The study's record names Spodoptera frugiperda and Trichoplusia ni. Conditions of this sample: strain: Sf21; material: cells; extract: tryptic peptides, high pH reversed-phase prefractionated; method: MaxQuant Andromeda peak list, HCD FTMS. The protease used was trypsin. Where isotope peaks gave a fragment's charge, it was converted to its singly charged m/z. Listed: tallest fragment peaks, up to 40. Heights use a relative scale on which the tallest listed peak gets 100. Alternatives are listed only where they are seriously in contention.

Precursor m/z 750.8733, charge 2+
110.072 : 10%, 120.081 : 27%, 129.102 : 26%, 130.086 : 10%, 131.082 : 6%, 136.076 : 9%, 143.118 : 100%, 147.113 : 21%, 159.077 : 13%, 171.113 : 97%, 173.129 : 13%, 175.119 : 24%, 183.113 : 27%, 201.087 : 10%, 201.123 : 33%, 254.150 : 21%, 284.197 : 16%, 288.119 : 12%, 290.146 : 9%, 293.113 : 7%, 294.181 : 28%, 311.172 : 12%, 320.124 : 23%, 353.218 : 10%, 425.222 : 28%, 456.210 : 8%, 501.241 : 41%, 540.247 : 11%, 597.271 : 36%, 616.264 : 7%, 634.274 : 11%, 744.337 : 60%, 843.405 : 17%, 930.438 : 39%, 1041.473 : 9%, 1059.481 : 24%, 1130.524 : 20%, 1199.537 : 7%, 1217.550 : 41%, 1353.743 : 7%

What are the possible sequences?
#1 AVLSAESVFGDMFK (confident, 99%)

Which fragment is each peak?
147.113: y(1)
294.181: y(2)
425.222: y(3)
540.247: y(4)
597.271: y(5)
744.337: y(6)
843.405: y(7)
930.438: y(8)
1059.481: y(9)
1130.524: y(10)
1217.550: y(11)
171.113: b(2)
284.197: b(3)
129.102: y(1)-H2O
130.086: y(1)-NH3
1041.473: y(9)-H2O
1199.537: y(11)-H2O
353.218: b(4)-H2O
143.118: a(2)
131.082: internal SA-CO
159.077: internal SA
173.129: internal LS-CO
183.113: internal LS-H2O
201.087: internal AE
201.123: internal LS
288.119: internal SAE
320.124: internal FGD
120.081: imm F

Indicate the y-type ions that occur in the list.
y1, y2, y3, y4, y5, y6, y7, y8, y9, y10 and y11.

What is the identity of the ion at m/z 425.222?
mz=425.222; ion=y(3); description=the last 3 residues (MFK), charge 1+

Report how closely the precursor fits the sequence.
Theoretical m/z = 750.8738, thus error = -0.6 ppm.

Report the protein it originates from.
SFRICE_002262 (SFRICE_002262, A0A2H1WAD7, Spodoptera frugiperda), residues 38 to 51; number of other genes with the same peptide: 3.